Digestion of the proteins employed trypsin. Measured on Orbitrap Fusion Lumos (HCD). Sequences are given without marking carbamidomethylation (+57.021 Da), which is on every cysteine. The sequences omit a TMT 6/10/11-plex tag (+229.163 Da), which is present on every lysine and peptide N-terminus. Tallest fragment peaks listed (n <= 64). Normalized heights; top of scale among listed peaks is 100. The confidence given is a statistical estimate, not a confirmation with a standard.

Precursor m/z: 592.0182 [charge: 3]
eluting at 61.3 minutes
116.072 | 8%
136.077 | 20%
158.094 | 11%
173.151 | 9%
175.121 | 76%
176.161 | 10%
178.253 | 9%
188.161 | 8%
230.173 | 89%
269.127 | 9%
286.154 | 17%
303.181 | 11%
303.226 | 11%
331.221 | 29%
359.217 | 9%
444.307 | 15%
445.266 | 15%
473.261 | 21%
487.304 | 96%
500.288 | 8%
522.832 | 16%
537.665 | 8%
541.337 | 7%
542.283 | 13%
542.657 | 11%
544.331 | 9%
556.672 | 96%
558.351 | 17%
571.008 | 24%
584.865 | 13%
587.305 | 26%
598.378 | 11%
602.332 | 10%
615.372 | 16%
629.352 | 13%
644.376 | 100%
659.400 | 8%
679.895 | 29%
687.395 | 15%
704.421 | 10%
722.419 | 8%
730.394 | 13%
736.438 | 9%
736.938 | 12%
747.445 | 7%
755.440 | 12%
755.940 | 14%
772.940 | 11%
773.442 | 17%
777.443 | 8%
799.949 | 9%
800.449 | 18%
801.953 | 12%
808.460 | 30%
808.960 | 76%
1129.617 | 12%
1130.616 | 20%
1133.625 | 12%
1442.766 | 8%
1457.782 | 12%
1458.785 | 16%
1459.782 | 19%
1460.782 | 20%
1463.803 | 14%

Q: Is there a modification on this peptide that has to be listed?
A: No, none to report.

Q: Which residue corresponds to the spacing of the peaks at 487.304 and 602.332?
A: The distance between the peaks is 115.028, which fits the residue mass of aspartate (D), 115.027.

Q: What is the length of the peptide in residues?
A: Length: 11 residues.

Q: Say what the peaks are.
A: 644.38 = b7^2 | 487.30 = y4 | 230.17 = tag ion | 175.12 = y1 | 679.90 = b8^2 | 331.22 = b1 | 286.15 = y2-NH3 | 558.35 = b3 | 522.83 = b5^2 | 615.37 = int. EKQ | 687.40 = b4 | 444.31 = b2 | 730.39 = y6 | 736.94 = b9^2+i | 158.09 = y1-NH3 | 303.18 = y2 | 303.23 = a1 | 602.33 = y5 | 544.33 = y7^2 | 736.44 = b9^2 | 659.40 = a4 | 722.42 = y10^2

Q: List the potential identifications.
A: TLNEKQDALQR
Estimated confidence: very high

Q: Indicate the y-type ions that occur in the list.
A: y1, y2, y4, y5, y6, y7 and y10.

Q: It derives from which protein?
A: NMT1/THI5 like domain protein (Dhaf_2659, B8FW73), residues 233 to 243.

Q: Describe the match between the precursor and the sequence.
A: The calculated m/z comes out at 592.0123, for an error of +10.0 ppm.

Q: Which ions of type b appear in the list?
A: b1, b2, b3, b4, b5, b7, b8 and b9.